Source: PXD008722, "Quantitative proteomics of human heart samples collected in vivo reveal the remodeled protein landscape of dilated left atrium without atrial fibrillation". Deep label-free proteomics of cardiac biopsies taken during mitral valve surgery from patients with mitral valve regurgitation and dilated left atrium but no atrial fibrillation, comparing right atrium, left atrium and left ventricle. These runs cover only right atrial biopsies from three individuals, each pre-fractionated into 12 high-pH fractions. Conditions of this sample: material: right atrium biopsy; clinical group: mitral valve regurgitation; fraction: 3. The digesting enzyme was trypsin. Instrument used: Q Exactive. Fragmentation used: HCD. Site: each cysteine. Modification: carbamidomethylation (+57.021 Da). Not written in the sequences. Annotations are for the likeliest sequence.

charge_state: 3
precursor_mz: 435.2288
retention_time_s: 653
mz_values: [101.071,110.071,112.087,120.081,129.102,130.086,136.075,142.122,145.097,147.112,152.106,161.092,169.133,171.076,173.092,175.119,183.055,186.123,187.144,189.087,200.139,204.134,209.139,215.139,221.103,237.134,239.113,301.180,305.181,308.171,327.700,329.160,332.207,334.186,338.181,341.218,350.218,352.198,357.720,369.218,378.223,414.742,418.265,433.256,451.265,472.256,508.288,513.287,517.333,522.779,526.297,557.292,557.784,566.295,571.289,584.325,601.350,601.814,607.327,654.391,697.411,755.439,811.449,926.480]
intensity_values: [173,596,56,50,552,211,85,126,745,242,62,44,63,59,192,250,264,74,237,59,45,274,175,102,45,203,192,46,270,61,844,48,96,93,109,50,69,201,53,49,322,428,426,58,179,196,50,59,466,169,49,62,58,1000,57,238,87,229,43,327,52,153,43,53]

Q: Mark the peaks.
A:
| m/z | ion |
|---|---|
| 175.119 | y1 +R |
| 601.350 | y5 |
| 301.180 | y5++ |
| 357.720 | y6++ +I |
| 414.742 | y7++ +N |
| 472.256 | y8++ +N(deam) |
| 522.779 | y9++ +T |
| 566.295 | y10++ +S |
| 601.814 | y11++ +A |
| 173.092 | b2 +TA |
| 513.287 | y4-NH3 |
| 584.325 | y5-NH3 |
| 697.411 | y6-NH3 |
| 811.449 | y7-NH3 |
| 926.480 | y8-NH3 |
| 557.292 | y10-H2O++ |
| 557.784 | y10-NH3++ |
| 145.097 | a2 |
| 101.071 | immonium Q |
| 112.087 | immonium R-NH3 |

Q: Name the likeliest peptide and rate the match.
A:
#1 TASTN(deam)NIAQARR (confidence 98%)

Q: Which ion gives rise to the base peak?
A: The signal at m/z 566.295 corresponds to y10++, namely the last 10 residues (STNNIAQARR), charge 2+.

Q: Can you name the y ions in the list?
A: y1, y5, y6, y7, y8, y9, y10 and y11.

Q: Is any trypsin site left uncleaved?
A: 1 in total, after R11.

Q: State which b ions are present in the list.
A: b2.